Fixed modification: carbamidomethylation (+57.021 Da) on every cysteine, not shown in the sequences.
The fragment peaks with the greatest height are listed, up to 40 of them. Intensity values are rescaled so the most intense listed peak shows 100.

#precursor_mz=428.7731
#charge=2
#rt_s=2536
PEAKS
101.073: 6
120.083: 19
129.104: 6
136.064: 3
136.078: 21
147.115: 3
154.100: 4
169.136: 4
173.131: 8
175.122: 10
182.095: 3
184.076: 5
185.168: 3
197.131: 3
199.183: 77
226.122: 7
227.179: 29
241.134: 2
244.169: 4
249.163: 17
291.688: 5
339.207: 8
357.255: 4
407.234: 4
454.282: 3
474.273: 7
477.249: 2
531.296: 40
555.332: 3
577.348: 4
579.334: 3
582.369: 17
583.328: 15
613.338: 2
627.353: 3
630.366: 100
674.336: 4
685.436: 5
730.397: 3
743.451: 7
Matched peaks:
* 175.122 = y1 +R
* 474.273 = y4 +GLE
* 531.296 = y5 +G
* 630.366 = y6 +V
* 743.451 = y7 +I
* 227.179 = b2 +LI
* 613.338 = y6-NH3
* 199.183 = a2
Best match: LIVGGLER - secure
Modifications: none; Monoisotopic mass: 855.5178 Da; Mass error: +16.1 ppm; Bond coverage: 5 of 7; Species: Brochothrix thermosphacta; Order taken from the database: G5-E7

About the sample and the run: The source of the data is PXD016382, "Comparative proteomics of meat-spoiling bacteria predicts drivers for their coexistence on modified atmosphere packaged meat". The sample: material: bacterial cells; medium: meat simulation medium; time: exponential growth phase. Protease used: trypsin. Fragmentation: HCD; instrument: Q Exactive HF-X.